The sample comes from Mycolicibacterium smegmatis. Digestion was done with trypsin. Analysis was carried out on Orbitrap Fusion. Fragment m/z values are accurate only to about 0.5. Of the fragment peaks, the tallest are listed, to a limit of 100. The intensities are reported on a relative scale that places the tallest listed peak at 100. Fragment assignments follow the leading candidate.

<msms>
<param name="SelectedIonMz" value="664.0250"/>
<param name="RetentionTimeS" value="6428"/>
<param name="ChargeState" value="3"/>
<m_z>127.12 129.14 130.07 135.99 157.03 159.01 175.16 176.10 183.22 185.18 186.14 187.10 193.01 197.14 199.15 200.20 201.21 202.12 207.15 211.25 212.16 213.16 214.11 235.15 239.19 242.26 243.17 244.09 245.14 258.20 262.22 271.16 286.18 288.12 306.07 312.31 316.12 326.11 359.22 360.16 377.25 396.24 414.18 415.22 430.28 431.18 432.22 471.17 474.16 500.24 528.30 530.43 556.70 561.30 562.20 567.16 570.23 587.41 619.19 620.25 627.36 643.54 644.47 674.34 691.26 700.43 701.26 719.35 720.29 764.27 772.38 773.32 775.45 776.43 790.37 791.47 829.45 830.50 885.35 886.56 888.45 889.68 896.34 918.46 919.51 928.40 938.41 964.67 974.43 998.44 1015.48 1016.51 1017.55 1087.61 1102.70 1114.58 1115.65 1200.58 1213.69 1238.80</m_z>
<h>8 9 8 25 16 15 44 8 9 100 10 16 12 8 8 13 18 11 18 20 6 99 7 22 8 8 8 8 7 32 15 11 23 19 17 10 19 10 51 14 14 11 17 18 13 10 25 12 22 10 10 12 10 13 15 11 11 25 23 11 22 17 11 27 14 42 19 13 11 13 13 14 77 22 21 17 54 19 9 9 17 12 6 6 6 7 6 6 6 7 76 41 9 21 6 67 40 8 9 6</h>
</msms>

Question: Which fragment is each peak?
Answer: 175.16 y1; 262.22 y2; 432.22 y4; 561.30 y5; 674.34 y6; 775.45 y7; 888.45 y8; 1087.61 y10; 1200.58 y11; 700.43 y14(2+); 235.15 b2; 306.07 b3; 719.35 b8; 790.37 b9; 974.43 b11; 1102.70 b12; 244.09 y2-H2O; 415.22 y4-NH3; 288.12 b3-H2O; 772.38 b9-H2O; 207.15 a2; 377.25 a4; 776.43 y7 isotope

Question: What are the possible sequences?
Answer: YAAVDAGAAIAQLTIEAVSR
Chance of being right: 99%

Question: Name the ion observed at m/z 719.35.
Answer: Ion: b8. m/z: 719.35. Corresponds to the first 8 residues (YAAVDAGA), charge 1+.

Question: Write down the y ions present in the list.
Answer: y1, y2, y4, y5, y6, y7, y8, y10, y11 and y14.

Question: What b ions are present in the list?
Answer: b2, b3, b8, b9, b11 and b12.